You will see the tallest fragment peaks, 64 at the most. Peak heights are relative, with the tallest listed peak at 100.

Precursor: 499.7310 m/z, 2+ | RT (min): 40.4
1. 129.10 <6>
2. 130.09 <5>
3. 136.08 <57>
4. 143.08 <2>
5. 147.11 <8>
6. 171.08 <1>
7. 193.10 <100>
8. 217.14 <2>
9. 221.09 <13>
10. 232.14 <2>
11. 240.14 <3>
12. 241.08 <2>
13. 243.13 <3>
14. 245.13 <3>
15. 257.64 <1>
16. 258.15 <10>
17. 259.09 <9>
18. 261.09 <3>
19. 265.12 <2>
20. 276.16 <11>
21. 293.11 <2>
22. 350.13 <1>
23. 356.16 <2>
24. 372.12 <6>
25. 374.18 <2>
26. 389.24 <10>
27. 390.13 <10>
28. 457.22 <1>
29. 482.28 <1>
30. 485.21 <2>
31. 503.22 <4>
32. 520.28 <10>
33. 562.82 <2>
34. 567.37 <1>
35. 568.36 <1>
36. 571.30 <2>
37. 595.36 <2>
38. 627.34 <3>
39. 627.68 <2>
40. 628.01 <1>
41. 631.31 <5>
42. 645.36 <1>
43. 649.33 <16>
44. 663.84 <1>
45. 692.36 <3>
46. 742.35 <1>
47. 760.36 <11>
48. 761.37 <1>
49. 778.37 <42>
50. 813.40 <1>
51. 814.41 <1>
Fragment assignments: y1 = 147.11; y2 = 276.16; y3 = 389.24; y4 = 520.28; y5 = 649.33; y6 = 778.37; b2 = 221.09; b3 = 350.13; y1-H2O = 129.10; y1-NH3 = 130.09; y2-H2O = 258.15; y5-H2O = 631.31; y6-H2O = 760.36; a2 = 193.10; int. ML-CO = 217.14; int. EE-H2O = 241.08; int. LE = 243.13; int. ML = 245.13; int. EE = 259.09; int. EM = 261.09; int. YE-CO = 265.12; int. YE = 293.11; int. EML-H2O = 356.16; int. EEM-H2O = 372.12; int. EML = 374.18; int. EEM = 390.13; int. EEML = 503.22; immonium Y = 136.08
Ranked matches:
* GYEEMLEK (99%)
Elemental formula: C43H67N9O16S
Precursor mass error: +4.8 ppm
Cleavages seen: 6 of 7
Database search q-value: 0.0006
Source protein: Alpha-fetoprotein-like (LOC110089918, A0A6J0V7Y0)
Observed mass: 997.447 Da

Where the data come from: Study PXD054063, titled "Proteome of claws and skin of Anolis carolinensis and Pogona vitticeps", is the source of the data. The study's record names Anolis carolinensis and Pogona vitticeps. Experimental condition: material: back skin. The sample was digested using trypsin. Instrument = Orbitrap Exploris 480; fragmentation = HCD.